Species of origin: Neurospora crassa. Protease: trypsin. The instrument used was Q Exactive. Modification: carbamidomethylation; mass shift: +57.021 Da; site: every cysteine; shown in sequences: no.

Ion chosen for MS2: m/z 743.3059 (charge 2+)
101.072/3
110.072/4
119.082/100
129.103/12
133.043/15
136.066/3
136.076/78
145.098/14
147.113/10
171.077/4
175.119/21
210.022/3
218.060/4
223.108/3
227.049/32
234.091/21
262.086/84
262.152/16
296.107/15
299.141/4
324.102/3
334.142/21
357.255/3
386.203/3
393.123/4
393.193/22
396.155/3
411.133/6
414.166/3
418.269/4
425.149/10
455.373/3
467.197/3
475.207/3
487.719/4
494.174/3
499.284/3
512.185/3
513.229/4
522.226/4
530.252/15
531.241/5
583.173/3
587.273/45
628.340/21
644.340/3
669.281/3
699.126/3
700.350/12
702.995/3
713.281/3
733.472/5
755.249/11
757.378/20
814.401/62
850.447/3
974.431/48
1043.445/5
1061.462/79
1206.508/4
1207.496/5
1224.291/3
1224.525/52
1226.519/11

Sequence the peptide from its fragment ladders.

The precursor has m/z 743.3059 and charge 2+, which gives a neutral mass of 1484.597 Da.

From the C-terminus, the y series, with water plus one proton (19.018) as its origin:
y1 175.119: +156.101 = R
y2 262.152: +87.033 = S
y3 393.193: +131.041 = M
y4 530.252: +137.059 = H
y5 587.273: +57.021 = G
y6 700.350: +113.077 = L/I
y7 757.378: +57.028 = G
y8 814.401: +57.023 = G
y9 974.431: +160.030 = C(+57.02)
y10 1061.462: +87.031 = S
y11 1224.525: +163.063 = Y
Remaining mass between the last y ion and MH+: 261.08 = perhaps C(+57.02) + T, or M(+15.99) + N (order unknown)

b ladder as read from the N-terminus, with a proton (1.007) as the base:
b2 262.086: +261.079 = perhaps C(+57.02) + T, or M(+15.99) + N (order unknown)
b3 425.149: +163.063 = Y
b4 512.185: +87.036 = S

What the steps support is (261.079 Da)YSCGGLGHMSR; they leave the rest open. I and L are not distinguished.

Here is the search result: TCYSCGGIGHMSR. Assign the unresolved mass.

Gap 261.079 -> TC(cam) (261.078)
Its calculated mass is 1484.596 Da, and the precursor gives 1484.597.

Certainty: very strong
Annotation:
175.119 → y1
262.152 → y2
393.193 → y3
530.252 → y4
587.273 → y5
700.350 → y6
757.378 → y7
814.401 → y8
974.431 → y9
487.719 → y9^2
1061.462 → y10
1224.525 → y11
262.086 → b2
425.149 → b3
512.185 → b4
513.229 → y4-NH3
1043.445 → y10-H2O
522.226 → y10-H2O^2
1206.508 → y11-H2O
1207.496 → y11-NH3
494.174 → b4-H2O
234.091 → a2
218.060 → int. CG
296.107 → int. CY-CO
324.102 → int. CY
393.123 → int. CYS-H2O
411.133 → int. CYS
110.072 → immonium H
133.043 → immonium C(cam)
136.076 → immonium Y